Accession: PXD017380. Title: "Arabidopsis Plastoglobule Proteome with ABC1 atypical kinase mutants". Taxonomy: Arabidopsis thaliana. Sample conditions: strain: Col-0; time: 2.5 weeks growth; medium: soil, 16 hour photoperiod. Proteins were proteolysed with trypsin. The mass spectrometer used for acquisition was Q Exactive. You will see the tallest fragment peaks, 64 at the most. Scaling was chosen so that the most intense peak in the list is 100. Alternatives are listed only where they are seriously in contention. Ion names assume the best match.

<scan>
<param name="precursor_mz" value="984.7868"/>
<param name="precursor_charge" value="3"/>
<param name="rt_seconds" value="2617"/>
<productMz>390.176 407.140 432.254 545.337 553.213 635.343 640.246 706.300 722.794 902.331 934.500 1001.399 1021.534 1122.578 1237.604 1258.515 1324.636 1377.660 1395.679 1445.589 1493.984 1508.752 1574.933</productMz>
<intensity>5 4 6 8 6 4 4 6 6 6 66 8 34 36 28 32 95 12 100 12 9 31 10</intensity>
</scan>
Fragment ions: y4 432.254; y5 +L 545.337; y8 +PYE 934.500; y9 +S 1021.534; y10 +T 1122.578; y11 +D 1237.604; y12 +S 1324.636; y13 +A 1395.679; y14 +L 1508.752; b4 553.213; b5 +S 640.246; b7 +FD 902.331; b8 +V 1001.399; b10 +EQ 1258.515; y13-H2O 1377.660; b3-H2O 407.140
Sequence: C(+71.04)SYQSFDVEQWLASDTSPYELSAVR
Estimated confidence: fair, 70%